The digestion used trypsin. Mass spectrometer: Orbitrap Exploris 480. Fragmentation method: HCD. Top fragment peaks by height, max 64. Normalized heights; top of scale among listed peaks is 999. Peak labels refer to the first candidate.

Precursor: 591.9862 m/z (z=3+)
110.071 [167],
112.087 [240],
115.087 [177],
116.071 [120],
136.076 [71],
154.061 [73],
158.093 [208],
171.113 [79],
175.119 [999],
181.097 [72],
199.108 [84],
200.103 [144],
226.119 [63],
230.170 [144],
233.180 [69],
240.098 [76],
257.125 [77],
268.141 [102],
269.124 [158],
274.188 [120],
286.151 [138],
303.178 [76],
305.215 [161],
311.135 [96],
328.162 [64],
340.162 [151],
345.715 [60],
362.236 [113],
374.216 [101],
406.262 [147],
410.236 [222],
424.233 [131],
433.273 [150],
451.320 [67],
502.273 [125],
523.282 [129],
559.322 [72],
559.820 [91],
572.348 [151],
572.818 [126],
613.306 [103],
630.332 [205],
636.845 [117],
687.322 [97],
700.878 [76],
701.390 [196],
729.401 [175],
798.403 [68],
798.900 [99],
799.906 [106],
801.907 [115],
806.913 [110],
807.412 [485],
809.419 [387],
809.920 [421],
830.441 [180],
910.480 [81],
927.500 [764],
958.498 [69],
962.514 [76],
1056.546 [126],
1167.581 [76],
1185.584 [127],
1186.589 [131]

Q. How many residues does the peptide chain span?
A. The peptide is 13 residues long.

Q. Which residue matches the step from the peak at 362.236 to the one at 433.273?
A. Subtraction gives 71.037, which matches the residue mass of alanine (A) (71.037).

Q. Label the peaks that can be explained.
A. y1 = 175.119 | y2 = 303.178 | y3 = 374.216 | y4 = 502.273 | y5 = 630.332 | y6 = 729.401 | y7 = 830.441 | y8 = 927.500 | y9 = 1056.546 | y10 = 1185.584 | b1 = 362.236 | b2 = 433.273 | b5²⁺ = 424.233 | b7²⁺ = 523.282 | b8²⁺ = 572.818 | b9²⁺ = 636.845 | b10²⁺ = 700.878 | y1-NH3 = 158.093 | y2-NH3 = 286.151 | y5-NH3 = 613.306 | y8-NH3 = 910.480 | y10-H2O = 1167.581 | b3-NH3 = 572.348 | b4-NH3 = 701.390 | PT-CO internal = 171.113 | PT-H2O internal = 181.097 | PT internal = 199.108 | QA internal = 200.103 | QQ internal = 257.125 | QQA internal = 328.162 | immonium R-NH3 = 112.087 | whole tag = 305.215 | y10 isotope = 1186.589

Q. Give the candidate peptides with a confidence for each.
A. [TMTpro]-GAREEPTVQQAQR (very high)

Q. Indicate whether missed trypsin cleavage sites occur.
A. Missed cleavages: 1; C-terminal to R3.

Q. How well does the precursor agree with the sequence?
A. m/z calculated: 591.9891. Resulting error: -4.9 ppm.

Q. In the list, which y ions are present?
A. y1, y2, y3, y4, y5, y6, y7, y8, y9 and y10.